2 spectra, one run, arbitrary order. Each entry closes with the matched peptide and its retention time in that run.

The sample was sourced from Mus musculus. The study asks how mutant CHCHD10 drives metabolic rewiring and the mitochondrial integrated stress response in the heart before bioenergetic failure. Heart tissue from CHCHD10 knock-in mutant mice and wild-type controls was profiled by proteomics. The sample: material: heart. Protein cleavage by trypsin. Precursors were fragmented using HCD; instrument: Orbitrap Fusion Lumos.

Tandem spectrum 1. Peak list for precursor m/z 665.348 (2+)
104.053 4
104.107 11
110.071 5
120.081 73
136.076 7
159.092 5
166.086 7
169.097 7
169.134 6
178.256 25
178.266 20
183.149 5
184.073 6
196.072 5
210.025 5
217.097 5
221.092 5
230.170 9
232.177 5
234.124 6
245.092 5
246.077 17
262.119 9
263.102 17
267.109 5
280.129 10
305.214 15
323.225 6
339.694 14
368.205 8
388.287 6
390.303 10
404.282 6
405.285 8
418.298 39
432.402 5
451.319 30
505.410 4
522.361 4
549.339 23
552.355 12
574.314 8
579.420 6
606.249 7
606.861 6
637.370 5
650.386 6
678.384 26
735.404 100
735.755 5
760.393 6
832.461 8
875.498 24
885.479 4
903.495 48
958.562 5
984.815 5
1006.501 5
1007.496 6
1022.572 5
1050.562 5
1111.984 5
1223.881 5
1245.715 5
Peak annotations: immonium M (104.053), immonium F (120.081), y1 (166.086), int PA (169.097), y2-H2O (262.119), y2-NH3 (263.102), y2 (280.129), intact tag (305.214), a1 (390.303), b1 (418.298), b2 (549.339), a3 (650.386), b3 (678.384), b4 (735.404), b5 (832.461), a6 (875.498), b6-H2O (885.479), b6 (903.495), a7 (1022.572), b7 (1050.562)
Top candidate: (tmtpro)-IMEGPAFNF
Match confidence: almost certain, 99%
Runners-up: nothing close
Eluted at 96.0 min

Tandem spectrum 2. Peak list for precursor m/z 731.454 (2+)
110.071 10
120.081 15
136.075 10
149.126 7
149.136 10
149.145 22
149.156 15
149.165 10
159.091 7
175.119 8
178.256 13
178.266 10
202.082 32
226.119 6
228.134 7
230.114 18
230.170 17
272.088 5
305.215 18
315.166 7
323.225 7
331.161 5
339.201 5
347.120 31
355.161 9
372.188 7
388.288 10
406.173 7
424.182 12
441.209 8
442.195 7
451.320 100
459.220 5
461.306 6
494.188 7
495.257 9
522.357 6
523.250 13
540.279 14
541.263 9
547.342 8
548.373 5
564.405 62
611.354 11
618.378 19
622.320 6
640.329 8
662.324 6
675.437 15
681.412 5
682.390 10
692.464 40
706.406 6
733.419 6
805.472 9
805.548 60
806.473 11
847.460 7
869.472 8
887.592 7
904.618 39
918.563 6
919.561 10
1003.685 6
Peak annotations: b2 (202.082), int NL (228.134), intact tag (305.215), b3 (315.166), b4-NH3 (355.161), b4 (372.188), b5-H2O (441.209), b5-NH3 (442.195), y1 (451.320), b5 (459.220), b6-H2O (540.279), b6-NH3 (541.263), y2 (564.405), b7-NH3 (640.329), y3-NH3 (675.437), y3 (692.464), y4 (805.548), y5-NH3 (887.592), y5 (904.618), y6 (1003.685)
Top candidate: SNLGSVVLQLK(tmtpro)
Match confidence: almost certain, 99%
Runners-up: nothing close
Eluted at 72.2 min